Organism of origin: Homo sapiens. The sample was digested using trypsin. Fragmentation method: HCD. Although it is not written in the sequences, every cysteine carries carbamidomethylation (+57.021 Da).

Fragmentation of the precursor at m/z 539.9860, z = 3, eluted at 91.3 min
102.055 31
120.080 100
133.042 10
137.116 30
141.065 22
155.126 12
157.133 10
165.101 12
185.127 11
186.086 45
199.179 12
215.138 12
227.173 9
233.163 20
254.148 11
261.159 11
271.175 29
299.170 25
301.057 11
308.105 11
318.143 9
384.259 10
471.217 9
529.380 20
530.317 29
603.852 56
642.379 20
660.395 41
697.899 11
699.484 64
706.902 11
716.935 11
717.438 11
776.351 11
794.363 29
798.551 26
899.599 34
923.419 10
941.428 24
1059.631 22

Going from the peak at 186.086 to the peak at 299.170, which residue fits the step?
The step is 113.084; leucine or isoleucine (L/I) has residue mass 113.084 and matches it.

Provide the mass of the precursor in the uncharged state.
Taking the proton mass 1.00728 off the m/z and then multiplying by 3 gives 1616.936 Da.

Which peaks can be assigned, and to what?
529.38  y4
699.48  y6 +GI
798.55  y7 +V
899.60  y8 +T
1059.63  y9 +C
530.32  y9^2+
603.85  y10^2+ +F
660.40  y11^2+ +L
716.94  y12^2+ +L
186.09  b3 +GGA
299.17  b4 +L
271.18  a4
157.13  AL-CO internal
185.13  AL internal
199.18  LL-CO internal
227.17  LL internal
233.16  LF-CO internal
261.16  LF internal
308.11  FC internal
120.08  immonium F
133.04  immonium C(cam)
717.44  y12^2+ iso1

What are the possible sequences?
GGALLFCTVGILLRK, confident

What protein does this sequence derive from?
ATP-dependent RNA helicase DHX30 (DHX30, Q7L2E3), residues 529 to 543.